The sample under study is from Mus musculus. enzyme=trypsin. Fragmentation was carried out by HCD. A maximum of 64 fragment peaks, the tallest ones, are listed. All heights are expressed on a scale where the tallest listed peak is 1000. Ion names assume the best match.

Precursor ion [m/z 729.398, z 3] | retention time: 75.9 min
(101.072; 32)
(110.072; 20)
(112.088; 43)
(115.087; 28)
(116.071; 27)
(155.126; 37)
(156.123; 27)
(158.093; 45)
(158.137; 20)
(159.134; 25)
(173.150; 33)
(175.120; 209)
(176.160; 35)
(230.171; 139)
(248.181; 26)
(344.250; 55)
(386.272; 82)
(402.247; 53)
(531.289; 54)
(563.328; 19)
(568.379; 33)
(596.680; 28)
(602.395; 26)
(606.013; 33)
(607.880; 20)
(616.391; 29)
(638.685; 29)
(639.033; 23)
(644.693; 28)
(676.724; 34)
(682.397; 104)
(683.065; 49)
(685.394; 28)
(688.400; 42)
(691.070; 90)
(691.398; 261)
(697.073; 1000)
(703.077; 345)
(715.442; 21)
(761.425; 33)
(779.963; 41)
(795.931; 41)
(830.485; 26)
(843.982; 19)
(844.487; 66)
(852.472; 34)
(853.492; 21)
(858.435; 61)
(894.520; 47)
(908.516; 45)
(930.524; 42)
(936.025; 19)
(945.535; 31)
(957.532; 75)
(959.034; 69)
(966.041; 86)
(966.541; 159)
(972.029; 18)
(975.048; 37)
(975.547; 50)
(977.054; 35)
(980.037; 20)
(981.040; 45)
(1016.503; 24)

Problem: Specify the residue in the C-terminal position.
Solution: R = arginine.

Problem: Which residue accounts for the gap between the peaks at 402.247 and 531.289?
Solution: Subtraction gives 129.042, which matches the residue mass of glutamate (E) (129.043).

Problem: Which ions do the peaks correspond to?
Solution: y1 +R 175.120; y3 +QV 402.247; y4 +E 531.289; y7 +PTE 858.435; y9 +GT 1016.503; b1 +[TMT6plex]-R 386.272; y1-NH3 158.093; b3-H3PO4 568.379; b4-H3PO4 715.442; b11-H3PO4++ 843.982; imm(Q) 101.072; imm(R-NH3) 112.088; cleaved tag 230.171

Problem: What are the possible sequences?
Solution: [TMT6plex]-RIS[Phospho]FK[TMT6plex]GTPTEEQVR
Estimated confidence: confident, 98%

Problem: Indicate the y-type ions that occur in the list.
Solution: y1, y3, y4, y7 and y9.

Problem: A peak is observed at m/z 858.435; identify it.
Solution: Peak m/z 858.435 -> y7: the last 7 residues (PTEEQVR), charge 1+.